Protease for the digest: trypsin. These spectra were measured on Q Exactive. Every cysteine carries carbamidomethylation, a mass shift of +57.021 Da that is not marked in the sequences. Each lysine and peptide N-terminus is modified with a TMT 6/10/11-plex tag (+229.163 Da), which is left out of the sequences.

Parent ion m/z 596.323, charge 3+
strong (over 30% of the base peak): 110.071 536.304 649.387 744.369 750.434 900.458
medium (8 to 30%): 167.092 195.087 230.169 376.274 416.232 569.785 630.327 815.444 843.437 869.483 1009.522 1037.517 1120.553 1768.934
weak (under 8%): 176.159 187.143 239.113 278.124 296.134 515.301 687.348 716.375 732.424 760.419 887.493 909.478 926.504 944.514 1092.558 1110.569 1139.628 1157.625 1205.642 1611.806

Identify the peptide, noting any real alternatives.
GEVDGGVGHTLCK
Match probability: 99%

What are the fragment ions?
110.07 → immonium H
900.46 → b8
536.30 → y2
744.37 → b6
750.43 → y4
649.39 → y3
630.33 → b4
230.17 → tag ion
167.09 → internal GH-CO
843.44 → b7
376.27 → y1
195.09 → internal GH
1009.52 → a9
869.48 → y5-H2O
815.44 → a7
1120.55 → b10-H2O
1037.52 → b9
569.79 → b10(2+)
416.23 → b2
926.50 → y6-H2O
887.49 → y5
687.35 → b5
515.30 → b3
944.51 → y6
239.11 → internal HT
732.42 → y4-H2O
296.13 → internal GHT
278.12 → internal GHT-H2O
716.38 → a6
1157.63 → y9